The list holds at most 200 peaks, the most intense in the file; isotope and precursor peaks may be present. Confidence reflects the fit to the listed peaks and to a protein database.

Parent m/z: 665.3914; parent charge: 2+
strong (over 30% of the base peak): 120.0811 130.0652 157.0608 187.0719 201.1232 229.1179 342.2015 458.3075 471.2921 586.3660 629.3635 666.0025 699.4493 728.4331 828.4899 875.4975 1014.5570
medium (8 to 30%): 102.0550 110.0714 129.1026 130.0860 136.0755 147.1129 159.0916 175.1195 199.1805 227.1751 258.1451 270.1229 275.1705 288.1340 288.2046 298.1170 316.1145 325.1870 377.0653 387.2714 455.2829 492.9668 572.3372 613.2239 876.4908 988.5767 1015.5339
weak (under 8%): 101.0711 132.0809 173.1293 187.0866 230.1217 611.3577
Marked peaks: {"147.11": "y1", "275.17": "y2", "471.29": "y4", "572.34": "y5", "629.36": "y6", "728.43": "y7", "875.50": "y8", "988.58": "y9", "229.12": "b2", "342.20": "b3", "455.28": "b4", "129.10": "y1-H2O", "130.09": "y1-NH3", "258.15": "y2-NH3", "611.36": "y6-H2O", "201.12": "a2", "199.18": "int II-CO", "227.18": "int II", "325.19": "int PVQ", "101.07": "Imm-Q", "120.08": "Imm-F", "230.12": "b2+i"}
Best candidate: DIIIFVGTPVQK
Confidence: 99%
Calculated monoisotopic mass: 1328.7704 Da
Mass error: -1.6 ppm
Share of listed intensity explained: 52%
Bond coverage: 9 of 11
From protein: Proliferation marker protein Ki-67 (MKI67, P46013)
Protein positions: 1308-1319
Organism: Homo sapiens
Precursor neutral mass: 1328.768 Da

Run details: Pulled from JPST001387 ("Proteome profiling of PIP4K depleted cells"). The sample comes from Homo sapiens. Sample conditions: strain: U2OS; material: cells. Proteolysis was carried out with trypsin. Spectra were acquired on Q Exactive.